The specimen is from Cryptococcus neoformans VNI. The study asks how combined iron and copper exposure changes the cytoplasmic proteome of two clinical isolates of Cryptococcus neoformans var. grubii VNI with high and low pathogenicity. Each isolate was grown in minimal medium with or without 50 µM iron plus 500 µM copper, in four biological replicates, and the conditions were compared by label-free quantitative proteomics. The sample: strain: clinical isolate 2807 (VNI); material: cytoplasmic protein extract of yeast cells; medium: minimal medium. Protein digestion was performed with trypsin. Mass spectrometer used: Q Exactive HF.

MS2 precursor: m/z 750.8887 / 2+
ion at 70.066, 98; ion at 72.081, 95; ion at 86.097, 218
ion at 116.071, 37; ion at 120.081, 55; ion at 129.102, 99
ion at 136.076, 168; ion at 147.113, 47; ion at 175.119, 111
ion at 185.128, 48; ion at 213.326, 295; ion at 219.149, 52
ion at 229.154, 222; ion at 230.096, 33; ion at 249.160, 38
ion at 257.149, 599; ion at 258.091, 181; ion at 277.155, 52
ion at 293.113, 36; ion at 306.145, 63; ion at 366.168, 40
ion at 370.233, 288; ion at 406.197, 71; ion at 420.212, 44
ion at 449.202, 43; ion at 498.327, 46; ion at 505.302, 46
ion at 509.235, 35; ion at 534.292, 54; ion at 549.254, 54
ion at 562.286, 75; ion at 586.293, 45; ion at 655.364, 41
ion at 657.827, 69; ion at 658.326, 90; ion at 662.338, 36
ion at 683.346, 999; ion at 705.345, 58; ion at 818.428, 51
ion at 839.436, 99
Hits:
* LE(+14.02)LYEGVPPAQDR, probability 0.90
Formula: C67H105N17O22
Share of listed intensity explained: 70%
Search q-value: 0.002
Species: Cryptococcus neoformans
Residues whose order the peaks leave open: L1-E2, Y4-E5, G6-V7, P9-D12
Assignments:
ion at 70.066, 98 imm(P); ion at 72.081, 95 imm(V); ion at 86.097, 218 imm(L/I)
ion at 116.071, 37 ?; ion at 120.081, 55 ?; ion at 129.102, 99 ?
ion at 136.076, 168 imm(Y); ion at 147.113, 47 ?; ion at 175.119, 111 y_1
ion at 185.128, 48 ?; ion at 213.326, 295 ?; ion at 219.149, 52 ?
ion at 229.154, 222 a_2; ion at 230.096, 33 ?; ion at 249.160, 38 int. LY-CO
ion at 257.149, 599 b_2; ion at 258.091, 181 ?; ion at 277.155, 52 int. LY
ion at 293.113, 36 int. YE; ion at 306.145, 63 ?; ion at 366.168, 40 ?
ion at 370.233, 288 b_3; ion at 406.197, 71 int. LYE; ion at 420.212, 44 int. E(+14.02)LY
ion at 449.202, 43 int. YEGV; ion at 498.327, 46 ?; ion at 505.302, 46 ?
ion at 509.235, 35 int. PPAQD; ion at 534.292, 54 ?; ion at 549.254, 54 int. E(+14.02)LYE
ion at 562.286, 75 ?; ion at 586.293, 45 y_5; ion at 655.364, 41 ?
ion at 657.827, 69 ?; ion at 658.326, 90 ?; ion at 662.338, 36 b_5
ion at 683.346, 999 y_6; ion at 705.345, 58 ?; ion at 818.428, 51 b_7
ion at 839.436, 99 y_8